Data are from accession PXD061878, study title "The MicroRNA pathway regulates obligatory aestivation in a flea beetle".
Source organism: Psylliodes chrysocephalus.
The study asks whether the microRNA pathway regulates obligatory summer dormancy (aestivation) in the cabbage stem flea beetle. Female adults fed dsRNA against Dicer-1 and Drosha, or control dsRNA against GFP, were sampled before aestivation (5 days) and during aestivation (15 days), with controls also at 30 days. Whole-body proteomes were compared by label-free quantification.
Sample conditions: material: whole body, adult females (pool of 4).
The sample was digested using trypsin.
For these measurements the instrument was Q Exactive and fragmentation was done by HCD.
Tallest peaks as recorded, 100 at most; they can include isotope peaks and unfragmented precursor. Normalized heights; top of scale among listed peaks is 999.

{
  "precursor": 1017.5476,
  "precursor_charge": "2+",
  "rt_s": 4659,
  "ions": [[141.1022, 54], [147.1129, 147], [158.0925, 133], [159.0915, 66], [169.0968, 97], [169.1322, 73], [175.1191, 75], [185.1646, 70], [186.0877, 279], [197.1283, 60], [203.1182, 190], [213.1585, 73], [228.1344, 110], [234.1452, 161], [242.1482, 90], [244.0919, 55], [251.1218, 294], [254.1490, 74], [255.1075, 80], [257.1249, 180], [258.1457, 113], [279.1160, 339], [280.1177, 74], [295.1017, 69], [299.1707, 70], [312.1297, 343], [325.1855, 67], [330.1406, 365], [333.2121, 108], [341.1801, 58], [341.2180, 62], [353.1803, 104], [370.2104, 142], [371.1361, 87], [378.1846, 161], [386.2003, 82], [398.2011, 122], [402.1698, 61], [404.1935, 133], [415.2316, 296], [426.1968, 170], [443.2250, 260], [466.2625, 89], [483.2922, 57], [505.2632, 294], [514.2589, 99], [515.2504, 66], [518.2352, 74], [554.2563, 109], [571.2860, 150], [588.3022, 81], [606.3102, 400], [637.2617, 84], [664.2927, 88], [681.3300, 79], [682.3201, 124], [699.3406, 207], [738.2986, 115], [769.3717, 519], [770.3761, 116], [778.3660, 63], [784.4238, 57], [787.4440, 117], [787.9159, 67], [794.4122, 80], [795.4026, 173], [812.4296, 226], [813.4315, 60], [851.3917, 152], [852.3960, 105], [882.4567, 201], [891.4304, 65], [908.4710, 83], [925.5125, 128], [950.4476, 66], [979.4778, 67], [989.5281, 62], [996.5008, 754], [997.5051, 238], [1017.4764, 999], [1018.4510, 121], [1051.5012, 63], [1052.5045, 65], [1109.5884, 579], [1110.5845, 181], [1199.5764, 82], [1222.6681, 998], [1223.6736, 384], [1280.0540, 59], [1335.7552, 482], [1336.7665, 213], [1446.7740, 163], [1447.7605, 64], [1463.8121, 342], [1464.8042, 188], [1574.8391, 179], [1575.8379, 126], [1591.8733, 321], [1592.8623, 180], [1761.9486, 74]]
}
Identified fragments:
1222.6681: y11
996.5008: y9
1109.5884: y10
769.3717: y7
1335.7552: y12
606.3102: y6
1223.6736: y11 13C
330.1406: b4
312.1297: b4-18
1463.8121: y13
1591.8733: y14
415.2316: a5
505.2632: y5
186.0877: b2
443.2250: b5
997.5051: y9 13C
812.4296: b8
1336.7665: y12 13C
699.3406: b7
882.4567: y8
1464.8042: y13 13C
1110.5845: y10 13C
257.1249: internal QQ
1574.8391: y14-17
795.4026: b8-17
426.1968: b5-17
1446.7740: y13-17
234.1452: y2
571.2860: b6
147.1129: y1
370.2104: internal IQQ
158.0925: a2
925.5125: b9
1575.8379: y14-17 13C
682.3201: b7-17
770.3761: y7 13C
258.1457: internal SGI
228.1344: internal IN
554.2563: b6-17
333.2121: y3
242.1482: internal IQ
588.3022: y6-18
255.1075: b3-18
794.4122: b8-18
681.3300: b7-18
299.1707: internal GIQ
979.4778: y9-17
341.2180: internal LIN
813.4315: b8 13C
483.2922: internal IQQI
Ranked matches:
#1 NASGIQQILINIYTGDVSK [99%]
Theoretical neutral mass: 2033.0793 Da
Precursor mass error: +0.7 ppm
Cleavages seen: 15 of 18